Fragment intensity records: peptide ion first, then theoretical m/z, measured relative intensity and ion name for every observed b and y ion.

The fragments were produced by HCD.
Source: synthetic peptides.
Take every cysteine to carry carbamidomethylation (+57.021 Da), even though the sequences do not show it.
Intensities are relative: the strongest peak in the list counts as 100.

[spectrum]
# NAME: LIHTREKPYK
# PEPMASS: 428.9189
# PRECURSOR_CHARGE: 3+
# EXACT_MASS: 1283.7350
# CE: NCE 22
529.791/100 "y8++"
586.333/17 "y9++"
227.175/10 "b2"
461.261/9 "y7++"
569.822/5 "b9++"
364.234/3 "b3"
439.764/3 "b7++"
147.113/2 "y1"
407.229/2 "y3"

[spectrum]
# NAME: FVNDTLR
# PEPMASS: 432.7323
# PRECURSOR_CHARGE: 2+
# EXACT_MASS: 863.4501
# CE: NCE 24
618.321/100 "y5"
247.144/23 "b2"
717.389/12 "y6"
389.251/8 "y3"
504.278/8 "y4"
175.119/2 "y1"
359.198/2 "y6++"
361.187/2 "b3"
288.203/1 "y2"

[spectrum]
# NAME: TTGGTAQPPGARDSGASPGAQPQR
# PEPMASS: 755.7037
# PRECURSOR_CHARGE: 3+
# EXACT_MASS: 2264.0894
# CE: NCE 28
824.911/100 "y17++"
1032.004/24 "y22++"
924.459/15 "y19++"
888.940/14 "y18++"
776.385/6 "y16++"
617.289/5 "b7"
753.400/5 "y7"
203.103/4 "b2"
974.983/4 "y20++"
1003.494/4 "y21++"
377.204/3 "y7++"
489.230/2 "b6"
727.858/2 "y15++"
317.146/1 "b4"
418.193/1 "b5"
840.432/1 "y8"
1055.523/1 "y11"

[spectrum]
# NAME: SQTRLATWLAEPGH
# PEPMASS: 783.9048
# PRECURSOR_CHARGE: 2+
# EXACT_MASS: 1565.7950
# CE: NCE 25
310.151/100 "y3"
1257.659/71 "b11"
156.077/28 "y1"
1128.616/11 "b10"
1411.733/10 "b13"
1057.579/9 "b9"
439.194/7 "y4"
510.231/7 "y5"
944.495/5 "b8"
213.098/4 "y2"
623.315/4 "y6"
657.368/3 "b6"
758.416/3 "b7"
809.394/3 "y7"
529.293/2 "b9++"
564.812/2 "b10++"
910.442/2 "y8"
629.333/1 "b11++"
676.359/1 "y12++"

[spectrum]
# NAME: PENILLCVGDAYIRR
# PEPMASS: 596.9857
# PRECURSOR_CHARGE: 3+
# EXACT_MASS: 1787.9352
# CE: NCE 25
781.927/100 "y13++"
668.364/70 "y11++"
846.448/42 "y14++"
611.822/41 "y10++"
227.103/38 "b2"
341.146/24 "b3"
724.906/22 "y12++"
339.706/18 "y5++"
555.280/16 "y9++"
454.230/15 "b4"
567.314/7 "b5"
678.405/5 "y5"
175.119/3 "y1"
680.398/3 "b6"
425.730/2 "y7++"
475.264/2 "y8++"
1111.545/2 "b10"

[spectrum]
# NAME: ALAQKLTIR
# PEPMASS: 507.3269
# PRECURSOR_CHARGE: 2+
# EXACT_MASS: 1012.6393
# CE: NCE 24
415.266/100 "y7++"
829.525/49 "y7"
502.335/42 "y4"
630.430/37 "y5"
758.488/30 "y6"
185.128/28 "b2"
471.808/23 "y8++"
389.251/19 "y3"
175.119/13 "y1"
256.166/13 "b3"
379.748/11 "y6++"
384.224/11 "b4"
625.403/9 "b6"
512.319/5 "b5"
839.535/5 "b8"
288.203/4 "y2"
315.719/2 "y5++"
726.451/2 "b7"
942.609/1 "y8"

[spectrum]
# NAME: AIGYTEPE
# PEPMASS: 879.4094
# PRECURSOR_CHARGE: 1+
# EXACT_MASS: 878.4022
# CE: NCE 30
245.113/100 "y2"
148.060/13 "y1"
242.150/13 "b3"
635.304/13 "b6"
185.128/12 "b2"
374.156/10 "y3"
506.261/7 "b5"

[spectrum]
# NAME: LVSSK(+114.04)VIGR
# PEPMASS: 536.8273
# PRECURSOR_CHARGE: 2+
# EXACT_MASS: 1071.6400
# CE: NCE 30
860.495/100 "y7"
430.751/24 "y7++"
213.160/22 "b2"
232.140/15 "y2"
773.463/13 "y6"
444.293/12 "y4"
345.224/10 "y3"
480.285/9 "y8++"
686.431/7 "y5"
959.563/6 "y8"
300.192/4 "b3"
343.719/4 "y5++"
387.235/4 "y6++"
175.119/3 "y1"
629.362/3 "b5"
728.430/3 "b6"
841.514/2 "b7"

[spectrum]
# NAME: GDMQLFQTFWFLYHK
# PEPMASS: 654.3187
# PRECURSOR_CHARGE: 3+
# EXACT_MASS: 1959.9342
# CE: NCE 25
765.401/100 "y11++"
708.859/88 "y10++"
829.430/46 "y12++"
894.950/26 "y13++"
893.467/25 "y6"
1141.583/25 "y8"
635.324/21 "y9++"
447.235/18 "y3"
707.388/17 "y5"
173.056/13 "b2"
1040.535/12 "y7"
304.096/11 "b3"
432.155/10 "b4"
545.239/9 "b5"
560.319/8 "y4"
571.295/8 "y8++"
284.172/7 "y2"
1269.641/6 "y9"
1416.710/5 "y10"
147.113/3 "y1"
354.197/2 "y5++"
520.771/2 "y7++"

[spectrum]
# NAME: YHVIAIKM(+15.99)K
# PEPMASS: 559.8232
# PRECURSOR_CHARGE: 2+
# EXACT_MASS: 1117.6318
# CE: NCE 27
301.130/100 "b2"
818.517/60 "y7"
400.198/49 "b3"
719.448/42 "y6"
478.292/39 "y8++"
606.364/17 "y5"
294.148/11 "y2"
584.319/11 "b5"
513.282/10 "b4"
422.243/9 "y3"
697.403/9 "b6"
535.327/7 "y4"
147.113/6 "y1"
825.498/4 "b7"
972.534/2 "b8"
257.145/1 "b4++"
486.770/1 "b8++"

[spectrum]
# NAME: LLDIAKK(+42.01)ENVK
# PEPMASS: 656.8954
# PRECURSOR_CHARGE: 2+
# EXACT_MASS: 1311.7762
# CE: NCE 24
543.811/100 "y9++"
486.298/93 "y8++"
858.504/82 "y7"
1086.615/64 "y9"
342.202/61 "b3"
147.113/55 "y1"
1166.678/45 "b10"
227.175/44 "b2"
600.353/44 "y10++"
787.467/42 "y6"
489.267/14 "y4"
477.287/12 "b8++"

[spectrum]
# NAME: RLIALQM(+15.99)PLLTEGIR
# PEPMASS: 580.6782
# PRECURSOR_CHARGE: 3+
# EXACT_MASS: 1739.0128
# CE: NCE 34
898.536/100 "y8"
688.399/70 "y6"
695.456/64 "b6"
567.398/50 "b5"
575.315/43 "y5"
454.314/40 "b4"
842.492/36 "b7"
421.749/33 "b7++"
345.224/15 "y3"
348.232/15 "b6++"
801.483/15 "y7"
175.119/10 "y1"
284.202/8 "b5++"
383.277/8 "b3"
474.267/8 "y4"
449.771/7 "y8++"
1045.571/5 "y9"
523.289/2 "y9++"
1052.629/2 "b9"

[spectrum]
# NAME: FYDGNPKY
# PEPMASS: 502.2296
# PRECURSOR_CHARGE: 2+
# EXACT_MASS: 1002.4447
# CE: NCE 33
693.320/100 "y6"
407.229/98 "y3"
856.384/52 "y7"
578.293/29 "y5"
182.081/26 "y1"
310.176/24 "y2"
311.139/10 "b2"
426.166/5 "b3"
521.272/5 "y4"
597.230/2 "b5"